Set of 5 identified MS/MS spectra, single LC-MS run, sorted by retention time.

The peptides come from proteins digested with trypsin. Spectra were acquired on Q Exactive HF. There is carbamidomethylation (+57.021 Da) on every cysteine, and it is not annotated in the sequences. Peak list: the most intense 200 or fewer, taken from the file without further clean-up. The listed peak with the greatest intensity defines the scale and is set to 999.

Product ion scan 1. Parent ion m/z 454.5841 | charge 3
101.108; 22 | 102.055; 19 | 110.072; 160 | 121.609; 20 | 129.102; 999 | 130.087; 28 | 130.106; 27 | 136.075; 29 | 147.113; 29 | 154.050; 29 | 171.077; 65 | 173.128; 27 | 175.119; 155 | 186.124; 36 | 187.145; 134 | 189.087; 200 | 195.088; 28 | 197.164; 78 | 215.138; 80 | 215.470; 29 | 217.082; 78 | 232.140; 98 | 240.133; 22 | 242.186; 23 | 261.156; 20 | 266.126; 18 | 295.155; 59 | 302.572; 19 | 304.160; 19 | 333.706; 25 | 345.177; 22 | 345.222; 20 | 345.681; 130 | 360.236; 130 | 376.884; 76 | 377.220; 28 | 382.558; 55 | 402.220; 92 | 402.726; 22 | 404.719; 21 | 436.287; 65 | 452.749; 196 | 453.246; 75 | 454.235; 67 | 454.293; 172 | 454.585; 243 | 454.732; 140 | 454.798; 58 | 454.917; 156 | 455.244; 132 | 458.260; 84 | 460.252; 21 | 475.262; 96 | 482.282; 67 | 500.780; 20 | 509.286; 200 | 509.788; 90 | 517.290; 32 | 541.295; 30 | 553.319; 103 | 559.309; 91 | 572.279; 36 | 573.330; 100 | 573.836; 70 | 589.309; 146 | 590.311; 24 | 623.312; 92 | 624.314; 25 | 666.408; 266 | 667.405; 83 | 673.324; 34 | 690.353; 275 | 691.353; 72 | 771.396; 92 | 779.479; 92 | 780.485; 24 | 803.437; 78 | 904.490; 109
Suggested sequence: SEKITITNDKGR
Est. probability: 99%
Also possible: nothing close
Modified residues: none
Calculated mass: 1360.7310 Da
Peak annotations: 101.108: imm. K, 102.055: imm. E, 175.119: y1, 186.124: internal KG, 187.145: internal IT-CO, 189.087: a2, 215.138: internal IT, 217.082: b2, 232.140: y2, 242.186: internal KI, 295.155: y5++, 345.177: b3, 345.681: y6++, 360.236: y3, 382.558: y10+++, 402.220: y7++, 402.726: y7++ isotope, 452.749: y8++, 454.585: precursor+++, 454.917: precursor+++ isotope, 458.260: b4, 475.262: y4, 500.780: y9-NH3++, 509.286: y9++, 509.788: y9++ isotope, 541.295: b5-H2O, 559.309: b5, 572.279: y5-NH3, 573.330: y10++, 573.836: y10++ isotope, 589.309: y5, 590.311: y5 isotope, 673.324: y6-NH3, 690.353: y6, 691.353: y6 isotope, 803.437: y7, 904.490: y8

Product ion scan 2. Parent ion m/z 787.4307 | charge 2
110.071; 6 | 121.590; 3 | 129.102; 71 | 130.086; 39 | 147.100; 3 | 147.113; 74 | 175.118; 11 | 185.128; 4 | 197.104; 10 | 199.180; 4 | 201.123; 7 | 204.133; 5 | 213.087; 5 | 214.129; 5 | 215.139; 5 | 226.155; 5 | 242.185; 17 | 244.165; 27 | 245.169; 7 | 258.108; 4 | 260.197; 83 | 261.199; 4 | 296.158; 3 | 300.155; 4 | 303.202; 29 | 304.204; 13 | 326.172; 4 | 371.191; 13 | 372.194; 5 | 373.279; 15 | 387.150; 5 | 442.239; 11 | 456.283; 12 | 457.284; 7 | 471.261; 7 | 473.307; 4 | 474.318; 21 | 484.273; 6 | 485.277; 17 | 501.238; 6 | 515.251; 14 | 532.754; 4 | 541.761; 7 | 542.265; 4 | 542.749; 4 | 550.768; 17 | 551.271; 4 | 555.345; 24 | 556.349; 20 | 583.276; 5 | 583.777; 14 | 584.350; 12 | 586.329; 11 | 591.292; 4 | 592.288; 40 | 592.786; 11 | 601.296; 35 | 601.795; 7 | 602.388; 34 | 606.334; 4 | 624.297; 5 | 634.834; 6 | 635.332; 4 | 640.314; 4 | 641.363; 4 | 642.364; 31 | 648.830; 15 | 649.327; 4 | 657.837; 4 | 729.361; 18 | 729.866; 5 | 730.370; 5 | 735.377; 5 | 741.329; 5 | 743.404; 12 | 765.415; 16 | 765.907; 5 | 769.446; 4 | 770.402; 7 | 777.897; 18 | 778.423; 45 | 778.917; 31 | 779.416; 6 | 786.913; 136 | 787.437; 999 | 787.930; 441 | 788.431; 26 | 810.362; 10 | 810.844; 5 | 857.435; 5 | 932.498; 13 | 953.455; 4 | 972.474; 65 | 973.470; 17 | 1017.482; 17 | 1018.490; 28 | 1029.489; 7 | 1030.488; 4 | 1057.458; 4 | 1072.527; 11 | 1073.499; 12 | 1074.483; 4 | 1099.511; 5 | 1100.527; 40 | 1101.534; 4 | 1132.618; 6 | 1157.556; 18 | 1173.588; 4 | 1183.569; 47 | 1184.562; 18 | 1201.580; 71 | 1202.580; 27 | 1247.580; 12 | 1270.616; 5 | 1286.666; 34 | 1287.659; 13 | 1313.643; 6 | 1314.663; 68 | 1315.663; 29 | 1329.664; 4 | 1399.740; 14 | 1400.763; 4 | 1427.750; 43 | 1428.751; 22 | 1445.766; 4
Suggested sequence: GREVTVTNDGATILK
Est. probability: 99%
Also possible: nothing close
Modified residues: none
Calculated mass: 1572.8471 Da
Peak annotations: 129.102: y1-H2O, 130.086: y1-NH3, 147.113: y1, 197.104: b2-NH3, 201.123: internal VT, 214.129: b2, 215.139: internal TI, 242.185: y2-H2O, 260.197: y2, 261.199: y2 isotope, 373.279: y3, 442.239: b4, 515.251: b10++, 541.761: b11-H2O++, 542.265: b11-H2O++ isotope, 550.768: b11++, 551.271: b11++ isotope, 592.288: b12-H2O++, 592.786: b12-H2O++ isotope, 601.296: b12++, 601.795: b12++ isotope, 602.388: y6, 642.364: b6, 648.830: b13-H2O++, 649.327: b13-H2O++ isotope, 657.837: b13++, 743.404: b7, 778.423: precursor-H2O++, 857.435: b8, 932.498: y9, 972.474: b9, 973.470: b9 isotope, 1029.489: b10, 1030.488: b10 isotope, 1100.527: b11, 1101.534: b11 isotope, 1132.618: y11, 1173.588: a12, 1183.569: b12-H2O, 1184.562: b12-H2O isotope, 1201.580: b12, 1202.580: b12 isotope, 1286.666: a13, 1287.659: a13 isotope, 1314.663: b13, 1315.663: b13 isotope, 1427.750: b14, 1428.751: b14 isotope

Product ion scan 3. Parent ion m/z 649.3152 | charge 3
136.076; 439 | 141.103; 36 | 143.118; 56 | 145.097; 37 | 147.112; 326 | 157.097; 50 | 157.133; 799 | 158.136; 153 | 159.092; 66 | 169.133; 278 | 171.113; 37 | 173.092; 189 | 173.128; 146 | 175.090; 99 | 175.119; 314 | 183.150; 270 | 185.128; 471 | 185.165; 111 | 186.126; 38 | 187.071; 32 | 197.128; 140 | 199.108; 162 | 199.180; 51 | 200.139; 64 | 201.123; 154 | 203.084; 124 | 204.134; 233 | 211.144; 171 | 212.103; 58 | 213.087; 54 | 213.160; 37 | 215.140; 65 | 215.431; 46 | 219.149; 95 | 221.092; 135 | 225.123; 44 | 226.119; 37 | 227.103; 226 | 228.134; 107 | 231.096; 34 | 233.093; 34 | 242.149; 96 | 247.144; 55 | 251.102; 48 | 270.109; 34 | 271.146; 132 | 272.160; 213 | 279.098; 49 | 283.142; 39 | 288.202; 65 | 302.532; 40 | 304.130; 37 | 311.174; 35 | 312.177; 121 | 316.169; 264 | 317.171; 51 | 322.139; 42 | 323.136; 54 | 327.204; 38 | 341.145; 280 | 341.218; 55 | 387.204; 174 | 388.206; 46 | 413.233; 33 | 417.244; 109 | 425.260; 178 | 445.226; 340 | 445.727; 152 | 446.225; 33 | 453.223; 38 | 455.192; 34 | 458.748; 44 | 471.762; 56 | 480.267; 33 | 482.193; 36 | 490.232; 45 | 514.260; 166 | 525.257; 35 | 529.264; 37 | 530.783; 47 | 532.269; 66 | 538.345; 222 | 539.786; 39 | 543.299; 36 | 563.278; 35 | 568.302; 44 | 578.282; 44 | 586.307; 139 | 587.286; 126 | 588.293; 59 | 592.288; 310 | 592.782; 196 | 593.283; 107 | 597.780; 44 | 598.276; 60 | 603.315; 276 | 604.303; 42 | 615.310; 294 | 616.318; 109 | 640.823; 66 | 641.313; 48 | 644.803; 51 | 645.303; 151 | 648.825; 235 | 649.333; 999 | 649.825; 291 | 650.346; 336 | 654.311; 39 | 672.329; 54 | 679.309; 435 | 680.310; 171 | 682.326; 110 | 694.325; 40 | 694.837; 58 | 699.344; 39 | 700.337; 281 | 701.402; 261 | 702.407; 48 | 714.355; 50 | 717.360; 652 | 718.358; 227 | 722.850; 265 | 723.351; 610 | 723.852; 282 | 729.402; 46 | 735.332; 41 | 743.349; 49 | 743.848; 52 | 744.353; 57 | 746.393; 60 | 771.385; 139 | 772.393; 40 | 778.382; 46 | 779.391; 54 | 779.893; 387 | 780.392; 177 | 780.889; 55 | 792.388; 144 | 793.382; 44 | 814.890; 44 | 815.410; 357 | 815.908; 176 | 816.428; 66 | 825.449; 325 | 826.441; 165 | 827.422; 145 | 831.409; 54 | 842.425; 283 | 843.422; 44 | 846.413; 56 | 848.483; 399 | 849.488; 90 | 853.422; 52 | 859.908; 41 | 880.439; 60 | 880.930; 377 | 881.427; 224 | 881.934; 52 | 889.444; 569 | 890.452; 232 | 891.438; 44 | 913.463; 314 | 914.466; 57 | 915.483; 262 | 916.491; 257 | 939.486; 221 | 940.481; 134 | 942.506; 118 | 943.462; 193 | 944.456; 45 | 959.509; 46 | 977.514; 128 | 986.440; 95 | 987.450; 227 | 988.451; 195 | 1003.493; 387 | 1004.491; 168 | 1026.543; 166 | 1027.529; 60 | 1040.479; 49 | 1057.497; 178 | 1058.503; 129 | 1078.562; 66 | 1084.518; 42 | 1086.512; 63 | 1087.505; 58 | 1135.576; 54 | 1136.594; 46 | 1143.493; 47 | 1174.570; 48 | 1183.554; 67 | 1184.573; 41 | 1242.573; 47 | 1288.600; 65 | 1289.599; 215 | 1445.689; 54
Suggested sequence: KTMEINPENPIM[+15.9949]DELR
Est. probability: 99%
Also possible: nothing close
Modified residues: oxidation on M12
Calculated mass: 1944.9285 Da
Peak annotations: 175.119: y1, 288.202: y2, 323.136: internal NPE-H2O, 341.145: internal NPE, 417.244: y3, 445.226: y7++, 445.727: y7++ isotope, 446.225: y7++ 2nd isotope, 455.192: internal NPEN, 490.232: b4, 514.260: y4-H2O, 532.269: y4, 603.315: b5, 615.310: y5-CH4SO, 616.318: y5-CH4SO isotope, 679.309: y5, 680.310: y5 isotope, 699.344: b6-H2O, 700.337: b6-NH3, 717.360: b6, 718.358: b6 isotope, 792.388: y6, 825.449: y7-CH4SO, 889.444: y7, 890.452: y7 isotope, 939.486: y8-CH4SO, 943.462: b8, 1003.493: y8, 1004.491: y8 isotope, 1040.479: b9-NH3, 1057.497: b9, 1058.503: b9 isotope
Probable second peptide in the scan: YGTEFYILHR/2 at m/z 649.83, with 221.092: b2, 312.177: y2, 322.139: b3, 425.260: y3, 538.345: y4, 848.483: y6, 977.514: y7, 1078.562: y8

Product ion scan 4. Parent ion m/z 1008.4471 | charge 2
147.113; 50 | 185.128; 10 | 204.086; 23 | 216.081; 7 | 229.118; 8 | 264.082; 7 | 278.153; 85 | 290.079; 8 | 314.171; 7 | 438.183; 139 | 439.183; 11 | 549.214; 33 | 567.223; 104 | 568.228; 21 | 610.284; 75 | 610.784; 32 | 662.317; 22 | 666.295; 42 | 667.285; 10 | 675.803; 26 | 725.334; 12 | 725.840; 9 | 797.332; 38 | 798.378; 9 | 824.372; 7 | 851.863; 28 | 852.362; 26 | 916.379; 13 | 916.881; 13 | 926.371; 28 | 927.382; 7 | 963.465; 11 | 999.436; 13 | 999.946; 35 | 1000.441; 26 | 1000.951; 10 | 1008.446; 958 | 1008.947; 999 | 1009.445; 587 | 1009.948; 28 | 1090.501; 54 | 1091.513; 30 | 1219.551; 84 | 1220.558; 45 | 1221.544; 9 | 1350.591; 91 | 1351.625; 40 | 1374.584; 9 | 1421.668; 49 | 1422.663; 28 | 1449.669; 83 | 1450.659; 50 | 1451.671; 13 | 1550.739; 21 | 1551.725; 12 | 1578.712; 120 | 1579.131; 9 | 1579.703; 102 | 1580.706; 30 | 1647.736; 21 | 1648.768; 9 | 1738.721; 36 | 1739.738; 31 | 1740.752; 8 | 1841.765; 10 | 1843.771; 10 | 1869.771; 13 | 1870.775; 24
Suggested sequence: LAEQAERYEEMVECMK
Est. probability: 99%
Also possible: nothing close
Modified residues: only the fixed ones
Calculated mass: 2014.8798 Da
Peak annotations: 147.113: y1, 185.128: b2, 229.118: internal VE, 278.153: y2, 290.079: internal EC, 314.171: b3, 438.183: y3, 439.183: y3 isotope, 549.214: y4-H2O, 567.223: y4, 568.228: y4 isotope, 610.284: b10++, 610.784: b10++ isotope, 666.295: y5, 667.285: b11-NH3++, 675.803: b11++, 725.334: b12++, 725.840: b12++ isotope, 797.332: y6, 851.863: y13++, 852.362: y13++ isotope, 916.379: y14++, 916.881: y14++ isotope, 926.371: y7, 999.436: precursor-H2O++, 999.946: precursor-NH3++, 1000.441: precursor-NH3++ isotope, 1000.951: precursor-NH3++ 2nd isotope, 1008.446: precursor++, 1008.947: precursor++ isotope, 1009.445: precursor++ 2nd isotope, 1009.948: precursor++ 3rd isotope, 1090.501: b9, 1091.513: b9 isotope, 1219.551: b10, 1220.558: b10 isotope, 1350.591: b11, 1374.584: y10, 1421.668: a12, 1422.663: a12 isotope, 1449.669: b12, 1578.712: b13, 1579.703: b13 isotope, 1580.706: b13 2nd isotope, 1738.721: b14, 1739.738: b14 isotope, 1740.752: b14 2nd isotope, 1869.771: b15, 1870.775: b15 isotope

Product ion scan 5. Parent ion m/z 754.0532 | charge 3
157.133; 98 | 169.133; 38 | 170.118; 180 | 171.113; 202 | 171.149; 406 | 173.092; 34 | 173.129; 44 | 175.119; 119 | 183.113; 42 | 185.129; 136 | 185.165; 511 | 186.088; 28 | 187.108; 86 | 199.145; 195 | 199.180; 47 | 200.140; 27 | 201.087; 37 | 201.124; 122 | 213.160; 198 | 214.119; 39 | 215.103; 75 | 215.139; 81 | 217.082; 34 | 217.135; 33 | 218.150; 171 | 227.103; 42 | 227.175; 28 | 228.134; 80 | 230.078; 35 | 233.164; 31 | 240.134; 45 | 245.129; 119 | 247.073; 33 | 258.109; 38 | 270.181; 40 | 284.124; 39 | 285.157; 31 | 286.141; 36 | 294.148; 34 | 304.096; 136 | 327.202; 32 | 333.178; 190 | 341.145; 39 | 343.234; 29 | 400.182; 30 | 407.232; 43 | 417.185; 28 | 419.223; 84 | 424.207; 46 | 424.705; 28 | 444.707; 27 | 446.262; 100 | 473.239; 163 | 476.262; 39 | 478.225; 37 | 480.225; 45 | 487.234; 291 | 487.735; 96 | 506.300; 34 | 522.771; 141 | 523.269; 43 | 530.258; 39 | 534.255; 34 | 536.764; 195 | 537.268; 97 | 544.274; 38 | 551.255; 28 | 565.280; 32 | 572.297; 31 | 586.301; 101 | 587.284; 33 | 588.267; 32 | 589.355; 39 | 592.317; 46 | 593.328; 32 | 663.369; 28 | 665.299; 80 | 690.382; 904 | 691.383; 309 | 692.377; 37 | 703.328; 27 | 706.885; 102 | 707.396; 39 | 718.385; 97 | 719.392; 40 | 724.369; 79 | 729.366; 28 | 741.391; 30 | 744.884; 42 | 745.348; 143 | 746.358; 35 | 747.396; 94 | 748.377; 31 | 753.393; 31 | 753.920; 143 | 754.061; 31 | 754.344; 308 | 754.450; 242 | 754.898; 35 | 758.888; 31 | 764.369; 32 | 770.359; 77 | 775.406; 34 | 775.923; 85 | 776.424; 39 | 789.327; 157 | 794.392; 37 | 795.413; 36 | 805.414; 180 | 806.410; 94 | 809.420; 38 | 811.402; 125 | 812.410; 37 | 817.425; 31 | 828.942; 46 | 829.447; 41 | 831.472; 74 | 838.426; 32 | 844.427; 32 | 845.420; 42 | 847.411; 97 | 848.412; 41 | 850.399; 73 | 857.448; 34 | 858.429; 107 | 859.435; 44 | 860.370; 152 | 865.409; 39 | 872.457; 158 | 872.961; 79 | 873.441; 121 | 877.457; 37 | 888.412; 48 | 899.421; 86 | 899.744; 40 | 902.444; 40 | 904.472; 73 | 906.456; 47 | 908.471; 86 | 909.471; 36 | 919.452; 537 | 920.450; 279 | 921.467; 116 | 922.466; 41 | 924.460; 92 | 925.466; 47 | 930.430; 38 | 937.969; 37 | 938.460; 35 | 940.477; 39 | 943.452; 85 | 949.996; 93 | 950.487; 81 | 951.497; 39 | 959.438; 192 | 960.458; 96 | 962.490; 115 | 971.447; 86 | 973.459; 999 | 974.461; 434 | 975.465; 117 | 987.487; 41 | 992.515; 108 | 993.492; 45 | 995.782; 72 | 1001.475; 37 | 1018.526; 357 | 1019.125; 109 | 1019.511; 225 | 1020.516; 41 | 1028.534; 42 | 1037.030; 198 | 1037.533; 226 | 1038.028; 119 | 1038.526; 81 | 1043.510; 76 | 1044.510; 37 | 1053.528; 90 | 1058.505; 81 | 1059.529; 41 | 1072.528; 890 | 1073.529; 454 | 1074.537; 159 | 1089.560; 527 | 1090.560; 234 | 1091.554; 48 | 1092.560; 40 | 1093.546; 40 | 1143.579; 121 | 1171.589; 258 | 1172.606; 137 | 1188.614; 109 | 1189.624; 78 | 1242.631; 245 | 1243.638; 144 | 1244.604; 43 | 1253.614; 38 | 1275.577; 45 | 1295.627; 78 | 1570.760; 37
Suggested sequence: VATSRDDVDVVAINDPFIDAK
Est. probability: 99%
Also possible: nothing close
Modified residues: none
Calculated mass: 2259.1383 Da
Peak annotations: 171.113: b2, 200.140: y2-H2O, 201.124: y2-NH3, 218.150: y2, 270.181: internal VVA, 333.178: y3, 446.262: y4, 473.239: internal DPFI, 480.225: b9++, 544.274: internal PFIDA, 593.328: y5, 690.382: y6, 691.383: y6 isotope, 745.348: b7, 746.358: b7 isotope, 748.377: precursor-NH3+++, 805.414: y7, 806.410: y7 isotope, 873.441: y16++, 919.452: y8, 920.450: y8 isotope, 959.438: b9, 1058.505: b10, 1072.528: y20-NH3++, 1570.760: b15